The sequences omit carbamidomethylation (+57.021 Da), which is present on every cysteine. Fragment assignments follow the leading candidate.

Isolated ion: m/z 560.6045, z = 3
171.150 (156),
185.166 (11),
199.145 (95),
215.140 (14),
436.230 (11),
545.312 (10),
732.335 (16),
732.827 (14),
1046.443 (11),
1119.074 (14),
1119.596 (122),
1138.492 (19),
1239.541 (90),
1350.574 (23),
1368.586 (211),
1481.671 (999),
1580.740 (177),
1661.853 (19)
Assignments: no assignments
Putative peptide: unknown
Precursor neutral mass: 1678.792 Da

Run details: organism=Diplonema papillatum. Recorded for this sample: strain: ATCC 50162; material: cells; medium: ocean salt medium with 1% horse serum and 0.04% yeast extract; time: late exponential phase. Digestion of the proteins employed trypsin. The data come from LTQ Orbitrap Elite. Charge deconvolution was applied to those fragments whose charge was readable.